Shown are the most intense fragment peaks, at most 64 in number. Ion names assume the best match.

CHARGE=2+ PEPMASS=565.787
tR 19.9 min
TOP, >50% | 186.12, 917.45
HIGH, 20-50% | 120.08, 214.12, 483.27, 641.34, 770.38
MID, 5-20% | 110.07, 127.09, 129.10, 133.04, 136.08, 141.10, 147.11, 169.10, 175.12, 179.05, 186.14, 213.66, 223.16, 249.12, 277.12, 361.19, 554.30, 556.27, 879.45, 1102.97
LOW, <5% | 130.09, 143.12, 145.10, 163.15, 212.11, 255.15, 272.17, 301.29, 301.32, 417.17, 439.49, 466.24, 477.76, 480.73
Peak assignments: 120.08 [F immonium], 141.10 [internal AP-CO], 169.10 [internal AP], 175.12 [y1], 186.12 [a2], 212.11 [internal PN], 214.12 [b2], 249.12 [internal FE-CO], 255.15 [y2-NH3], 272.17 [y2], 277.12 [internal FE], 361.19 [b3], 466.24 [y4-NH3], 483.27 [y4], 554.30 [y5], 641.34 [y6], 770.38 [y7], 917.45 [y8]
Assignment: NVFESAPNPR (high, 99%)
PTMs: none
Elemental formula: C49H75N15O16
Share of listed intensity explained: 76%
Bond coverage: 7 of 9
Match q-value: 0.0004
Stretches of unproven order: N1-V2, P7-N8

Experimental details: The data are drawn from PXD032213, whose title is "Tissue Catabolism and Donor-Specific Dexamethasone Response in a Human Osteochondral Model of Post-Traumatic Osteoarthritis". Sampled organism(s): Homo sapiens. The enzyme used for digestion was trypsin. The measurements used Q Exactive HF-X as the mass spectrometer and HCD for fragmentation.